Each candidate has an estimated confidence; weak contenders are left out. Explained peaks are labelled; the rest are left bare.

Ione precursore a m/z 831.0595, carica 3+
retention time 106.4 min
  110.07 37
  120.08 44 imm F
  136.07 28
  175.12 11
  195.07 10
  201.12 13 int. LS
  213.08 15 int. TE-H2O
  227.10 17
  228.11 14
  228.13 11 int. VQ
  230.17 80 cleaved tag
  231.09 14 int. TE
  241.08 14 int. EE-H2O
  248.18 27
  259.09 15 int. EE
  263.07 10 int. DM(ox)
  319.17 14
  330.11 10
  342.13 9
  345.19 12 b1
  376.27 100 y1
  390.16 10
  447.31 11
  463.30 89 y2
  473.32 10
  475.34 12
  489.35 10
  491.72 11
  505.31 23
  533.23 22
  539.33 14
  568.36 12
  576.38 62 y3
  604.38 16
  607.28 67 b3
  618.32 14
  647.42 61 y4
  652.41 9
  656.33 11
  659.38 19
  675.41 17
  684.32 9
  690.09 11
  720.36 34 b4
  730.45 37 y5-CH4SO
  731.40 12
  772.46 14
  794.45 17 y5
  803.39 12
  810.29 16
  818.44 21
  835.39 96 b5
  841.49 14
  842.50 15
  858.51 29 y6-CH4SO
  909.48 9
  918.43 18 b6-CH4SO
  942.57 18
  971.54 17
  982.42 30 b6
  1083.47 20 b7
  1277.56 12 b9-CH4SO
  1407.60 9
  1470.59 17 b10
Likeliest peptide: (tmt)-DFDLDM(ox)TEEEVQM(ox)ALSK(tmt)
How sure: 0.99
Calculated monoisotopic mass: 2490.1912 Da | Precursor mass error: -13.8 ppm | Matched intensity: 61% | Bond coverage: 12 of 16 | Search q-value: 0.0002 | Protein match: BSD domain-containing protein 1 (Bsdc1, Q80Y55) | Residues: 395-411 | Observed mass: 2490.157 Da | Order not shown by the fragments: F2-D3, V11-Q12

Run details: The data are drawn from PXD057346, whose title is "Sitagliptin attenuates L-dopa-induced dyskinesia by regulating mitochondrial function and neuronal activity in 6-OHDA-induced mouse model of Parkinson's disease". The biological material was derived from Mus musculus. Sample conditions: run type: fraction series; material: striatum; mixed conditions: vehicle + L-dopa and sitagliptin + L-dopa; fraction: fraction 09. enzyme=trypsin. These are HCD spectra acquired on Orbitrap Exploris 240.